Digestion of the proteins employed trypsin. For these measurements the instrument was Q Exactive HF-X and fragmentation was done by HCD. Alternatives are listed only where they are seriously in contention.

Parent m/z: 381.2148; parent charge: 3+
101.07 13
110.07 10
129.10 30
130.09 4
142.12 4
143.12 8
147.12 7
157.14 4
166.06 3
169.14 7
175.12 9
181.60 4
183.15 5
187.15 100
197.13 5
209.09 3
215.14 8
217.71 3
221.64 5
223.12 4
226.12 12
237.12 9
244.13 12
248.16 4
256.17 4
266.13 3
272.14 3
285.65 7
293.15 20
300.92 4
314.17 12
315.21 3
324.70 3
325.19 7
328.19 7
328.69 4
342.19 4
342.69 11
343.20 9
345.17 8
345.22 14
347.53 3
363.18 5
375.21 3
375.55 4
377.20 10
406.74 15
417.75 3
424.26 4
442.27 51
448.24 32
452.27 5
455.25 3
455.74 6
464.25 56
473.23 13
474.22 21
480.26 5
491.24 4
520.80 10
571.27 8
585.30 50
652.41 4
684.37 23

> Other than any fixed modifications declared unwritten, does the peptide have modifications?
No, nothing to report.

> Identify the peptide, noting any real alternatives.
{"TIDKVHAAMR": "99%"}

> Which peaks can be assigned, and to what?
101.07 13 unknown
110.07 10 Imm-H
129.10 30 unknown
130.09 4 unknown
142.12 4 unknown
143.12 8 unknown
147.12 7 unknown
157.14 4 unknown
166.06 3 unknown
169.14 7 unknown
175.12 9 y1
181.60 4 unknown
183.15 5 unknown
187.15 100 a2
197.13 5 b2-H2O
209.09 3 unknown
215.14 8 b2
217.71 3 unknown
221.64 5 unknown
223.12 4 unknown
226.12 12 unknown
237.12 9 unknown
244.13 12 internal DK
248.16 4 unknown
256.17 4 unknown
266.13 3 unknown
272.14 3 unknown
285.65 7 unknown
293.15 20 y5^2
300.92 4 unknown
314.17 12 unknown
315.21 3 unknown
324.70 3 unknown
325.19 7 unknown
328.19 7 unknown
328.69 4 unknown
342.19 4 unknown
342.69 11 y6^2
343.20 9 internal DKV
345.17 8 unknown
345.22 14 unknown
347.53 3 y9^3
363.18 5 unknown
375.21 3 precursor-H2O^3
375.55 4 unknown
377.20 10 y3
406.74 15 y7^2
417.75 3 unknown
424.26 4 unknown
442.27 51 unknown
448.24 32 y4
452.27 5 unknown
455.25 3 y8-H2O^2
455.74 6 y8-NH3^2
464.25 56 y8^2
473.23 13 unknown
474.22 21 unknown
480.26 5 internal DKVH
491.24 4 unknown
520.80 10 y9^2
571.27 8 unknown
585.30 50 y5
652.41 4 unknown
684.37 23 y6